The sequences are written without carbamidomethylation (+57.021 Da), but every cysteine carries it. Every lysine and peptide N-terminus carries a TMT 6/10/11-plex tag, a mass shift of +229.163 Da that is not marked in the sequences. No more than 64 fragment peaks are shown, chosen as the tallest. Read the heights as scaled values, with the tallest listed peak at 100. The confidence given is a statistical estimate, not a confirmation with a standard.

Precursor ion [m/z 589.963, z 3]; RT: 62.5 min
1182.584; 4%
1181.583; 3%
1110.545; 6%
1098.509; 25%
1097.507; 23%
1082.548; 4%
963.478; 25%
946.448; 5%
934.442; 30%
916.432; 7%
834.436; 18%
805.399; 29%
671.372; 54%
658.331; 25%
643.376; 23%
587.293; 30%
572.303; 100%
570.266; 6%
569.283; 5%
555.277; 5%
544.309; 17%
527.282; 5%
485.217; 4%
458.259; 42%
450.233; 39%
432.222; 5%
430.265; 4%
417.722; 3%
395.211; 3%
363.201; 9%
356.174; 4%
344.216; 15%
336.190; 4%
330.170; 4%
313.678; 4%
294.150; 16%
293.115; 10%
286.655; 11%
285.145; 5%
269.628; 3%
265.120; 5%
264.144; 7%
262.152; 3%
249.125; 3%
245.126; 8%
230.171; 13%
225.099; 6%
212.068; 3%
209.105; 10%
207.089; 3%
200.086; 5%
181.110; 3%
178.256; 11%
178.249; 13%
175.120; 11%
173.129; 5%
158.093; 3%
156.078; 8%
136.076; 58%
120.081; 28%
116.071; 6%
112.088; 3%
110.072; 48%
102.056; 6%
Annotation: 175.120 = y1; 262.152 = y2; 363.201 = y3; 450.233 = y4; 587.293 = y5; 294.150 = y5²⁺; 658.331 = y6; 805.399 = y7; 934.442 = y8; 1097.507 = y9; 344.216 = b1; 458.259 = b2; 572.303 = b3; 671.372 = b4; 834.436 = b5; 963.478 = b6; 1110.545 = b7; 1181.583 = b8; 158.093 = y1-NH3; 245.126 = y2-NH3; 432.222 = y4-H2O; 569.283 = y5-H2O; 570.266 = y5-NH3; 285.145 = y5-H2O²⁺; 916.432 = y8-H2O; 555.277 = b3-NH3; 946.448 = b6-NH3; 430.265 = a2; 544.309 = a3; 643.376 = a4; 1082.548 = a7; 181.110 = internal AH-CO; 207.089 = internal HS-H2O; 209.105 = internal AH; 225.099 = internal HS; 265.120 = internal YE-CO; 293.115 = internal YE; 356.174 = internal FAH; 485.217 = internal EFAH; 102.056 = imm E; 110.072 = imm H; 112.088 = imm R-NH3; 120.081 = imm F; 136.076 = imm Y; 230.171 = cleaved tag; 1098.509 = y9+i; 1182.584 = b8+i
Peptide candidates:
1. NNNVYEFAHSTSR (confident, 99%)
Monoisotopic mass: 1766.8539 Da | Matched intensity: 89% | Bond coverage: 12 of 12 | Taxon: Desulfitobacterium hafniense | Order not shown by the fragments: none

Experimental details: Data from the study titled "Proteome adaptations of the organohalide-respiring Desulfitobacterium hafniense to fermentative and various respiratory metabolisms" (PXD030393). The sample is from Desulfitobacterium hafniense DCB-2. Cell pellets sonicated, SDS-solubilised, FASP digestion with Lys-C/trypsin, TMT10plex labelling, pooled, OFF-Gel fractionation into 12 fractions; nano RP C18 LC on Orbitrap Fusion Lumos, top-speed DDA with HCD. Experimental condition: strain: DCB-2; material: cells; extract: OFF-Gel peptide fraction; fraction: 10. Proteolytic enzyme: trypsin. Acquired on Orbitrap Fusion Lumos with HCD.